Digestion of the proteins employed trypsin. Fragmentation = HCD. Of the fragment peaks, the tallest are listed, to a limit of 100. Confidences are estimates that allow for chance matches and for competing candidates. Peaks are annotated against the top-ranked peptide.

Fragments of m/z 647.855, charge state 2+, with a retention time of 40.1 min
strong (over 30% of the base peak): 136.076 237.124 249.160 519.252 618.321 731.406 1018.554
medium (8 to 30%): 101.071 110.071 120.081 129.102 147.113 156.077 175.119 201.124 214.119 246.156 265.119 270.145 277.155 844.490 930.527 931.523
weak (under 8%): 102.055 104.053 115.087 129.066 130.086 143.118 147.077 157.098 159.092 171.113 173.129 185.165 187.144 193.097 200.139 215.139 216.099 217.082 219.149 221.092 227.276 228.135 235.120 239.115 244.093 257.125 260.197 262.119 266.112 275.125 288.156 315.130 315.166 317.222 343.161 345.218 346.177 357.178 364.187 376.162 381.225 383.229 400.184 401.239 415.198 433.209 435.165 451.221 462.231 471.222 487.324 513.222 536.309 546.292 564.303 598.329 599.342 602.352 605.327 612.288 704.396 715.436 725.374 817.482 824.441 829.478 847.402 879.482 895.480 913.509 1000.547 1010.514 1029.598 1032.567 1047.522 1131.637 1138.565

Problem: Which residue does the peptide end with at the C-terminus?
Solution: R = arginine.

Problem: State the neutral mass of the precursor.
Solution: Taking the proton mass 1.00728 off the m/z and then multiplying by 2 gives 1293.695 Da.

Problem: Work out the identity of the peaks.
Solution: y1 175.119, y2 246.156, y4 462.231, y5 519.252, y6 618.321, y7 731.406, y8 844.490, y9 931.523, y10 1018.554, y11 1131.637, b2 277.155, b3 364.187, b4 451.221, b5 564.303, y9-H2O 913.509, y10-H2O 1000.547, b3-H2O 346.177, b4-H2O 433.209, b5-H2O 546.292, a2 249.160, a5 536.309, internal VG-CO 129.102, internal VG 157.098, internal LS-CO 173.129, internal LS 201.124, internal SE 217.082, internal LSS-H2O 270.145, internal LSS 288.156, internal LSSL 401.239, Imm-E 102.055, Imm-Y 136.076

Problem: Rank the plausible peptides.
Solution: YLSSLLVGSEAR
Probability: 99%
Competing matches: n/a